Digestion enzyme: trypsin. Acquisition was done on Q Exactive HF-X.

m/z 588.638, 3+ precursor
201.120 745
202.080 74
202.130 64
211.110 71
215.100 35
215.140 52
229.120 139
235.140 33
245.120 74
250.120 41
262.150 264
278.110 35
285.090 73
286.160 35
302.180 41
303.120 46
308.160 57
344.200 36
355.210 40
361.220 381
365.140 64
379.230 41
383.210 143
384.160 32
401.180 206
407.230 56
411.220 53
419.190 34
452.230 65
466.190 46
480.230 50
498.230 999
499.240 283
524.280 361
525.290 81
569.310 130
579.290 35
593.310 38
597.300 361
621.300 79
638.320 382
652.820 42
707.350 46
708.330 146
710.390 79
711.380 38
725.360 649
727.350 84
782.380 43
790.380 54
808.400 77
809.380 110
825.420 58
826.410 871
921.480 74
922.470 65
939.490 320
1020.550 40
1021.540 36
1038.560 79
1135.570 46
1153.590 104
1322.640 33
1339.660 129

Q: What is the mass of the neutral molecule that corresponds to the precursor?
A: 1762.892 Da. Working: subtract the proton mass 1.00728 from the m/z, then multiply by 3.

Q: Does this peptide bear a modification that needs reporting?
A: No, none to report.

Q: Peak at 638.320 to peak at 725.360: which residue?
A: Delta = 87.040; match: serine (S) (residue mass 87.032).

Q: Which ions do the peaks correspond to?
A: 262.150: y2, 361.220: y3, 524.280: y4, 638.320: y5, 725.360: y6, 826.410: y7, 939.490: y8, 1038.560: y9, 1153.590: y10, 1339.660: y11, 229.120: b2, 825.420: b7, 245.120: y2-NH3, 621.300: y5-NH3, 707.350: y6-H2O, 808.400: y7-H2O, 809.380: y7-NH3, 921.480: y8-H2O, 922.470: y8-NH3, 1020.550: y9-H2O, 1135.570: y10-H2O, 1322.640: y11-NH3, 211.110: b2-H2O, 308.160: b3-H2O, 407.230: b4-H2O, 593.310: b5-H2O, 708.330: b6-H2O, 1021.540: b9-H2O, 201.120: a2, 215.140: internal-LT, 383.210: internal-PVW, 401.180: internal-VWD, 597.300: internal-PVWDV, 710.390: internal-PVWDVL

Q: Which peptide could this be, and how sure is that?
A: {"EVPVWDVLTSNYVSR": "almost certain"}